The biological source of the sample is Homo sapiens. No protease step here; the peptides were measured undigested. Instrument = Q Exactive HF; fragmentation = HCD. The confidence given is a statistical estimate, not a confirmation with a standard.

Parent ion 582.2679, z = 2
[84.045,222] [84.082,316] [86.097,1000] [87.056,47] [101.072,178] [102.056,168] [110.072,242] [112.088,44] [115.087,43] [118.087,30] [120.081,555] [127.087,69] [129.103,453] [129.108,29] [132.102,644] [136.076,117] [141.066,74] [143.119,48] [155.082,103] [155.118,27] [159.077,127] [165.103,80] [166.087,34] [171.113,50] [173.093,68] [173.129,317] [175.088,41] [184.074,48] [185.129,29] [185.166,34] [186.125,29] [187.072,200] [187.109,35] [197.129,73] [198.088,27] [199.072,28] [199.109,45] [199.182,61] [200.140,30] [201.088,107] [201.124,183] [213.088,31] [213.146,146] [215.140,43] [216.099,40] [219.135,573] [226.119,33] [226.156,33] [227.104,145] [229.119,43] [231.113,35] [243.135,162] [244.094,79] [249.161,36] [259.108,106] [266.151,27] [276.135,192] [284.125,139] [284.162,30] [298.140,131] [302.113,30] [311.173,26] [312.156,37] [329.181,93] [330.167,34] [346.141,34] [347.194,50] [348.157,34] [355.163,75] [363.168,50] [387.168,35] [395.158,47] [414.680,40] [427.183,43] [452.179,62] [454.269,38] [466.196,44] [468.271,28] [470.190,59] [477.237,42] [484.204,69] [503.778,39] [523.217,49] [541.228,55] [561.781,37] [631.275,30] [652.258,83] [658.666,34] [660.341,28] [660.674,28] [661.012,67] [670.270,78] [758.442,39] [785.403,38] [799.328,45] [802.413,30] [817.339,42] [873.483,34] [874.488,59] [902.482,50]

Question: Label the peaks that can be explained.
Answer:
132.102 → y1
219.135 → y2
347.194 → y3
187.072 → b2
244.094 → b3
470.190 → b5
541.228 → b6
670.270 → b7
817.339 → b8
201.124 → y2-H2O
329.181 → y3-H2O
330.167 → y3-NH3
477.237 → y4-NH3
452.179 → b5-H2O
523.217 → b6-H2O
652.258 → b7-H2O
799.328 → b8-H2O
159.077 → a2
216.099 → a3
127.087 → int. GP-CO
155.082 → int. GP
173.093 → int. EA-CO
199.109 → int. PE-CO
201.088 → int. EA
227.104 → int. PE
276.135 → int. FQ
284.125 → int. EGP
298.140 → int. PEA
348.157 → int. AEF
355.163 → int. GPEA
363.168 → int. FQS
427.183 → int. PEAE
84.045 → imm(E-H2O)
86.097 → imm(L/I)
101.072 → imm(Q)
102.056 → imm(E)
120.081 → imm(F)

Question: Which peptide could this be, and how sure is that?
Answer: GEGPEAEFQSL
Chance of being right: 0.99

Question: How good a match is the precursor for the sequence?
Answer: Calculated m/z: 582.2644; error: +6.0 ppm.

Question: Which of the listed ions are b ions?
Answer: b2, b3, b5, b6, b7 and b8.

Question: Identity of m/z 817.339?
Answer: The peak at m/z 817.339 is assigned to b8, which represents the first 8 residues (GEGPEAEF), charge 1+.

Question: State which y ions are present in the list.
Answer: y1, y2 and y3.